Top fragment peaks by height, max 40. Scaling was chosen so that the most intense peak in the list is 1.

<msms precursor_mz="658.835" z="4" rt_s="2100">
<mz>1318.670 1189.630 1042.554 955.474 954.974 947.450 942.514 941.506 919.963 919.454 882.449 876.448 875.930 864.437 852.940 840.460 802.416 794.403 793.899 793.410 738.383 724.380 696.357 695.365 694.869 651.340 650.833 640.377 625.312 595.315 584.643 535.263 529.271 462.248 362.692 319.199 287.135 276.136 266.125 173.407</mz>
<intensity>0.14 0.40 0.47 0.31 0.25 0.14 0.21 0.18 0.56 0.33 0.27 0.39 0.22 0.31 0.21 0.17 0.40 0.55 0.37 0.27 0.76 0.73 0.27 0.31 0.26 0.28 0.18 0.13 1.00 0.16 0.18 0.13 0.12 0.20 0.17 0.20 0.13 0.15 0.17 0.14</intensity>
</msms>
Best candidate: GHAPVYVASFQSAQFTTAQ[Deamidated]HALTAK [very likely, 95%]
PTMs: deamidation on Q19
Formula: C119H178N32O36
Monoisotopic mass: 2631.3082 Da
Share of listed intensity explained: 83%
Bonds covered: 15 of 24
Source protein: non-specific serine/threonine protein kinase (spk1, A0A0D8FWM5)
Neutral mass: 2631.311 Da
Order not fixed by the main ion series: G1-A3, P4-V5, A13-Q14, A18-Q19, H20-L22, T23-K25
Fragment matches:
319.199 → y3
640.377 → y6
840.460 → y8
941.506 → y9
1042.554 → y10
1189.630 → y11
595.315 → y11(2+)
694.869 → y13(2+)
738.383 → y14(2+)
802.416 → y15(2+)
919.454 → y17(2+)
954.974 → y18(2+)
266.125 → b3
462.248 → b5
625.312 → b6
724.380 → b7
362.692 → b7(2+)
882.449 → b9
650.833 → y12-NH3(2+)
793.410 → y15-H2O(2+)
793.899 → y15-NH3(2+)
864.437 → b9-H2O
276.136 → internal-FQ
287.135 → internal-QSA
651.340 → y12-NH3(2+) isotope
695.365 → y13(2+) isotope
794.403 → y15-NH3(2+) isotope
919.963 → y17(2+) isotope
942.514 → y9 isotope
955.474 → y18(2+) isotope

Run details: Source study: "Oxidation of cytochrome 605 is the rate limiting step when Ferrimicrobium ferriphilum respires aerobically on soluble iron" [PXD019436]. The analysed material came from Ferrimicrobium acidiphilum DSM 19497. Sample conditions: strain: DSM 19497; material: cells. Proteolysis: trypsin. Which instrument and fragmentation? Orbitrap Fusion and HCD.